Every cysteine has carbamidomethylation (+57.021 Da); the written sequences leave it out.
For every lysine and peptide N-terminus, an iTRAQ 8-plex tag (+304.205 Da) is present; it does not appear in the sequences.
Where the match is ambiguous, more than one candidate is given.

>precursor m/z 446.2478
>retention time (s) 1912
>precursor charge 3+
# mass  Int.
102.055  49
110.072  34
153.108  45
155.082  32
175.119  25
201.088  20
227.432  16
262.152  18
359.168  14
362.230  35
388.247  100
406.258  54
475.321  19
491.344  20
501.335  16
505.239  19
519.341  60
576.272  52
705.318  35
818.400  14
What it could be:
#1 TLLEAENSR, probability 0.99
Precursor error: -6.4 ppm
Intensity explained: 59%
Backbone bonds with an ion: 7 of 8
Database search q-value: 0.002
Residues the ladder does not order: E6-N7
Fragment matches: 102.06: imm. E; 175.12: y1; 201.09: internal EA; 262.15: y2; 359.17: y3-NH3; 406.26: b1; 491.34: a2; 501.34: b2-H2O; 505.24: y4; 519.34: b2; 576.27: y5; 705.32: y6; 818.40: y7

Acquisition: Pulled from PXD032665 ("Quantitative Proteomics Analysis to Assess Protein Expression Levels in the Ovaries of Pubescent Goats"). The sample analysed here came from Capra hircus. Ovarian proteins extracted, trypsin digested, iTRAQ labelled and pooled; Easy-nLC 1200 C18 nano-LC (60 min gradient) coupled to Orbitrap Exploris 480, nano-ESI positive, data-dependent acquisition with HCD. Conditions of this sample: strain: Anhui white goat; material: ovary; itraq mix: prepubertal and pubertal ovaries. Digested with trypsin.